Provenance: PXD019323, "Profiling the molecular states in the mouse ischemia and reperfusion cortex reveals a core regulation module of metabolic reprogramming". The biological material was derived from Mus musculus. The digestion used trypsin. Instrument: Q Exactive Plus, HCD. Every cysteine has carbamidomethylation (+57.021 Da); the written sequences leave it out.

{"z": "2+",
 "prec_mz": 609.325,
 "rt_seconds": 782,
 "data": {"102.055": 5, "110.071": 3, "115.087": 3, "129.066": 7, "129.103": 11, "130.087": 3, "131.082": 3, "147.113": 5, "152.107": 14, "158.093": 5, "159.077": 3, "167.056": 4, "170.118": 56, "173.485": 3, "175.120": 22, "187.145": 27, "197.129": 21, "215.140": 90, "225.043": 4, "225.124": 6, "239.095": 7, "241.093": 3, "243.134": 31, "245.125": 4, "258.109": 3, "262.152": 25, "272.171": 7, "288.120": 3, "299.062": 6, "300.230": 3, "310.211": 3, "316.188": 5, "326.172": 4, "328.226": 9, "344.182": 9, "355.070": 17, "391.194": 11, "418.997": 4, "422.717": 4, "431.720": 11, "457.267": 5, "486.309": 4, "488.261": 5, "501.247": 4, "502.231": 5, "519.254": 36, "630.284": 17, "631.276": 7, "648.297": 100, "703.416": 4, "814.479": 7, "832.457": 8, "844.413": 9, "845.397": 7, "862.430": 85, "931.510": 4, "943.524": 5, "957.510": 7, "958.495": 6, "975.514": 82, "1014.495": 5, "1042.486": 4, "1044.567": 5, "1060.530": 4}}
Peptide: EILK[hydroxyisobutyryl]EQESR, 90%
PTMs: hydroxyisobutyrylation on K4; Explained intensity: 70%; Measured neutral mass: 1216.635 Da
Fragment matches: 102.055: a(1); 158.093: y(1)-NH3; 175.120: y(1); 215.140: a(2); 225.124: b(2)-H2O; 243.134: b(2); 245.125: y(2)-NH3; 258.109: internal EQ; 262.152: y(2); 316.188: internal K[hydroxyisobutyryl]E-CO; 326.172: internal K[hydroxyisobutyryl]E-H2O; 328.226: a(3); 344.182: internal K[hydroxyisobutyryl]E; 391.194: y(3); 422.717: y(6)-H2O^2; 431.720: y(6)^2; 457.267: internal LK[hydroxyisobutyryl]E; 488.261: y(7)^2; 501.247: y(4)-H2O; 502.231: y(4)-NH3; 519.254: y(4); 630.284: y(5)-H2O; 631.276: y(5)-NH3; 648.297: y(5); 844.413: y(6)-H2O; 845.397: y(6)-NH3; 862.430: y(6); 957.510: y(7)-H2O; 958.495: y(7)-NH3; 975.514: y(7)